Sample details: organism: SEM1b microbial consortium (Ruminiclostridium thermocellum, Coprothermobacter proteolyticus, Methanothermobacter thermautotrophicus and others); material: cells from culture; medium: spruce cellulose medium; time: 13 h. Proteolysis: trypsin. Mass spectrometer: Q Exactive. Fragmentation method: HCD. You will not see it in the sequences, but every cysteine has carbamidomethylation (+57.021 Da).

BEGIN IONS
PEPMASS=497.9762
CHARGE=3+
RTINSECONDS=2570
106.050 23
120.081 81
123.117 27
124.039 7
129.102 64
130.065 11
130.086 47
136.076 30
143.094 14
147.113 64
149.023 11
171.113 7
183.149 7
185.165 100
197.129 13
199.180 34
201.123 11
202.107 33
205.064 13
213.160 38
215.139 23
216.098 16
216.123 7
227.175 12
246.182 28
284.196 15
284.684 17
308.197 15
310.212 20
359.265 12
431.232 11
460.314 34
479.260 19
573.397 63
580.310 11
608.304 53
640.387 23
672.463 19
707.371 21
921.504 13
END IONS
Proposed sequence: IVPPIGNEVITLVK
Conf.: 0.99
Mods: none
Monoisotopic mass: 1490.9072 Da
Matched intensity: 60%
Bonds covered: 8 of 13
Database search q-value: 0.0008
Source protein: Polar amino acid ABC transporter, inner membrane subunit (Cthe_1457, A3DFF7)
Organism: Acetivibrio thermocellus
Observed mass: 1490.907 Da
Order not fixed by the main ion series: I1-V2, P4-E8
Assigned peaks: 147.113 is y(1); 246.182 is y(2); 359.265 is y(3); 460.314 is y(4); 573.397 is y(5); 672.463 is y(6); 640.387 is y(12)^2; 213.160 is b(2); 310.212 is b(3); 129.102 is y(1)-18; 130.086 is y(1)-17; 185.165 is a(2); 171.113 is internal IG; 197.129 is internal VP; 215.139 is internal IT; 308.197 is internal PPI; 479.260 is internal PPIGN; 608.304 is internal PPIGNE